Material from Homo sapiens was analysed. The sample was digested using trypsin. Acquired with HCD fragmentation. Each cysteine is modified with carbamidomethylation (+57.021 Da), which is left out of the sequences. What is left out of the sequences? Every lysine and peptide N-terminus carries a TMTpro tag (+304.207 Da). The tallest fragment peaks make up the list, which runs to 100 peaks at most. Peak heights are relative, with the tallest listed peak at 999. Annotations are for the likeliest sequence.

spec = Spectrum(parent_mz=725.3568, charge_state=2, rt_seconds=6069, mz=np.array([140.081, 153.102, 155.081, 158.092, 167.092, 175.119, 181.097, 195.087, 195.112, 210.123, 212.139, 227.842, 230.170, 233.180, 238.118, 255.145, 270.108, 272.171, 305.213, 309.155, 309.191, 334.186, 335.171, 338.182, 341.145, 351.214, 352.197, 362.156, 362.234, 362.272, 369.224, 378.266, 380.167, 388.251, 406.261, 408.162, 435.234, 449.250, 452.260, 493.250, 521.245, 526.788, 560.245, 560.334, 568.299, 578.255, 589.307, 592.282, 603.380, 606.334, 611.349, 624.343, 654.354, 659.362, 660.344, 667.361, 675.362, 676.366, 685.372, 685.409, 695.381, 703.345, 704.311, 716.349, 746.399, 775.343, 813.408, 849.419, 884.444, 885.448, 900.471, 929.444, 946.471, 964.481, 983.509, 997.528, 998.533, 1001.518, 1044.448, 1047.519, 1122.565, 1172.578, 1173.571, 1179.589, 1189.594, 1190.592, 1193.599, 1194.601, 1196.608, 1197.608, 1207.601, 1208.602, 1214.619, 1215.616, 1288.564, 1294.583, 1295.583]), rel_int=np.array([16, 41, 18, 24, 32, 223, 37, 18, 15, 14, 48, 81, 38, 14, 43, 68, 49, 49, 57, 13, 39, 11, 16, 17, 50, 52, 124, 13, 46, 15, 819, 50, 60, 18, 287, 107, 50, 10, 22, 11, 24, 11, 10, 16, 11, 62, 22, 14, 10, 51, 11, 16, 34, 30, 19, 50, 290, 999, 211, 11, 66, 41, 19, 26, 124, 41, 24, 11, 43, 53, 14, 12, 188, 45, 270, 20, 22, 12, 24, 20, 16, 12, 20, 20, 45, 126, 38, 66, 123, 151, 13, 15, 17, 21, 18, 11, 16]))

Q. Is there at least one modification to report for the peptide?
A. Yes. To be listed: phosphorylation on T8.

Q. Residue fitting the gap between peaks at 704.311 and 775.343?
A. A residue mass of 71.037, that of alanine (A), matches the observed gap of 71.032.

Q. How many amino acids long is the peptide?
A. 11 residues.

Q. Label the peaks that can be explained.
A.
155.081	int(PG)
158.092	y1-NH3
175.119	y1
195.112	int(PP)
255.145	y2-NH3
270.108	int(PGD)
272.171	y2
305.213	whole tag
341.145	int(PGDA)
351.214	y3-H2O
352.197	y3-NH3
369.224	y3
378.266	a1
406.261	b1
452.260	y4-H3PO4
560.334	b3
606.334	y6-H3PO4
675.362	b4
676.366	precursor-H3PO4²⁺
704.311	y6
716.349	precursor-H2O²⁺
746.399	b5
775.343	y7
849.419	y9-H3PO4
900.471	b7
946.471	y10-H3PO4
983.509	b8-H3PO4
1044.448	y10

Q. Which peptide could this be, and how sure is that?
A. TPGDAPGT[Phospho]PPR
Chance of being right: 0.99
Alternative assignments: none

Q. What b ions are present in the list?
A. b1, b3, b4, b5 and b7.

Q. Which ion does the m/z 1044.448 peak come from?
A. m/z 1044.448: y10, the last 10 residues (PGDAPGTPPR), charge 1+.

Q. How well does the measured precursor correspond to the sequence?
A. The expected m/z is 725.3566, making the error +0.3 ppm.

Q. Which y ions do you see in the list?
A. y1, y2, y3, y6, y7 and y10.